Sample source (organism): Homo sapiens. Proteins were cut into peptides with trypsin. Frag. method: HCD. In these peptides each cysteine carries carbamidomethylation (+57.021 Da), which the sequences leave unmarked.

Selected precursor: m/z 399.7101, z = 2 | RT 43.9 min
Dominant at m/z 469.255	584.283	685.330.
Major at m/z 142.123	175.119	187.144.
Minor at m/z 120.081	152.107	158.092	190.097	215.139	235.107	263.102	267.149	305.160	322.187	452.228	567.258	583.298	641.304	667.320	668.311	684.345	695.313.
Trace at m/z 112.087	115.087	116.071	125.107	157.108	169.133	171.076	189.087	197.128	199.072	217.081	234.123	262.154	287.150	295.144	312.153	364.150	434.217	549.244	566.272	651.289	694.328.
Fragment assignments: 175.119 y1 +R, 322.187 y2 +F, 469.255 y3 +F, 584.283 y4 +N(+0.98), 685.330 y5 +T, 215.139 b2 +IT, 157.108 y1-H2O, 158.092 y1-NH3, 305.160 y2-NH3, 452.228 y3-NH3, 566.272 y4-H2O, 567.258 y4-NH3, 667.320 y5-H2O, 197.128 b2-H2O, 312.153 b3-H2O, 187.144 a2, 189.087 internal TN(+0.98)-CO, 199.072 internal TN(+0.98)-H2O, 217.081 internal TN(+0.98), 235.107 internal N(+0.98)F-CO, 263.102 internal N(+0.98)F, 267.149 internal FF-CO, 295.144 internal FF, 364.150 internal TN(+0.98)F, 112.087 immonium R-NH3, 120.081 immonium F
Peptide call: ITN(+0.98)FFR
Assignment confidence: firm
Chemical formula: C38H55N9O10
Theoretical neutral mass: 797.4072 Da
Protein's organism: Homo sapiens
Observed mass: 797.406 Da
Order not shown by the fragments: none